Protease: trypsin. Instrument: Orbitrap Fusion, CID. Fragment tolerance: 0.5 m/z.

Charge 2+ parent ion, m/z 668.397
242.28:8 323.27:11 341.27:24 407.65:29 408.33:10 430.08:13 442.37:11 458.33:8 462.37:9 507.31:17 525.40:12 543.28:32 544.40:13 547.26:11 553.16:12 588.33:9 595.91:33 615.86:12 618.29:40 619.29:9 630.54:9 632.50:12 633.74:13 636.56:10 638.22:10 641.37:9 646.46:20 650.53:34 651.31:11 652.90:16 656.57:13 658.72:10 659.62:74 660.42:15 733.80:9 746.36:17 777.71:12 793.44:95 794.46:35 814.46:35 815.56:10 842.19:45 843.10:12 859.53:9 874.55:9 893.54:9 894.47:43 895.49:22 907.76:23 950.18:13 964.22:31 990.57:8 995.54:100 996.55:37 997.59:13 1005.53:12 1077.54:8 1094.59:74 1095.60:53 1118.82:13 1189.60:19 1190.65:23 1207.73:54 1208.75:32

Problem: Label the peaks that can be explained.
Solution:
y4: 462.37
y7 +PAY: 793.44
y8 +T: 894.47
y9 +T: 995.54
y10 +V: 1094.59
y11 +L: 1207.73
b2 +KL: 242.28
b3 +V: 341.27
b4 +T: 442.37
b5 +T: 543.28
b8 +PAY: 874.55
b9 +M: 1005.53
b11 +LA: 1189.60
y10-NH3: 1077.54
y11-NH3: 1190.65
b3-H2O: 323.27
b5-H2O: 525.40
parent-H2O++: 659.62
b5 isotope: 544.40
y7 isotope: 794.46
y8 isotope: 895.49
y9 isotope: 996.55
y10 isotope: 1095.60
y11 isotope: 1208.75

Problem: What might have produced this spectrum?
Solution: KLVTTPAYMLAK
Confidence: confident, 99%
Lower-ranked matches: -

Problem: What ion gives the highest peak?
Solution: Ion y9 is the peak at m/z 995.54: the last 9 residues (TTPAYMLAK), charge 1+.

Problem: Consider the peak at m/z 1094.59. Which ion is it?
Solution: The signal at m/z 1094.59 is annotated y10: the last 10 residues (VTTPAYMLAK), charge 1+.